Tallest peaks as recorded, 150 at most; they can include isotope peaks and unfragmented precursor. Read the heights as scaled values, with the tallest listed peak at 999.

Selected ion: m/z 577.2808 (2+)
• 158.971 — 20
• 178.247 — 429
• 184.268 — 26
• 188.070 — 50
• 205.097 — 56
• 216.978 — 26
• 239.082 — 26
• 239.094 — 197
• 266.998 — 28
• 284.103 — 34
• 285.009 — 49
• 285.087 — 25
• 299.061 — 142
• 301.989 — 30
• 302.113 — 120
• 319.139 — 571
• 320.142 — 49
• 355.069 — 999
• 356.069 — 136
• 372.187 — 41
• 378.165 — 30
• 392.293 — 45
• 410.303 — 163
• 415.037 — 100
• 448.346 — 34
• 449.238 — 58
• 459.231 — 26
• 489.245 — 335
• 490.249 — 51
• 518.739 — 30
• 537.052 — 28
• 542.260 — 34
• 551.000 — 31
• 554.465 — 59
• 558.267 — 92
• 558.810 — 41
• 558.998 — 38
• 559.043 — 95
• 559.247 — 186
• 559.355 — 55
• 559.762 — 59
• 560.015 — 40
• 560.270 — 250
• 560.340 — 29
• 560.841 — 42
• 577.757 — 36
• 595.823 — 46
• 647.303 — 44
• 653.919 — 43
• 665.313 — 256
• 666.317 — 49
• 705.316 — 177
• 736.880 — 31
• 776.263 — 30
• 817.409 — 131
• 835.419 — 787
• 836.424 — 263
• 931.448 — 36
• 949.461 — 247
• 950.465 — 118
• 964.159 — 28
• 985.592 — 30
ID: TSLFESGINW (prob. 90%)
PTMs: none; Formula: C53H76N12O17; Calculated monoisotopic mass: 1152.5451 Da; Precursor mass error: +1.7 ppm; Share of listed intensity explained: 53%; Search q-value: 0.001; Source protein: Bcl-2 homologous antagonist/killer (BAK1, Q16611); Position in protein: 116-125; Organism: Homo sapiens; Order not shown by the fragments: T1-F4, E5-S6, G7-I8
Peaks accounted for: 205.097 = y_1, 302.113 = y_2-NH3, 319.139 = y_2, 320.142 = y_2 13C, 372.187 = internal SGIN, 449.238 = b_4, 489.245 = y_4, 490.249 = y_4 13C, 558.267 = y_5-H2O, 559.247 = y_5-NH3, 560.270 = b_5-H2O, 647.303 = b_6-H2O, 665.313 = b_6, 666.317 = b_6 13C, 705.316 = y_6, 817.409 = b_8-H2O, 835.419 = b_8, 836.424 = b_8 13C, 931.448 = b_9-H2O, 949.461 = b_9, 950.465 = b_9 13C

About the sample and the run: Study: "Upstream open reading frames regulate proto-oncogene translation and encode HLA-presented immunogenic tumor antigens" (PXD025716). Sampled organism(s): Homo sapiens. Conditions of this sample: material: CD34-enriched hematopoietic progenitor cells from mobilized blood; clinical group: benign (no hematological malignancy); extract: HLA class I peptides (W6/32 immunoaffinity); method: nano-LC-MS/MS, Orbitrap Fusion Lumos, CID, positive. The peptides went into the measurement without being digested by a protease. The peptide ions were fragmented by CID.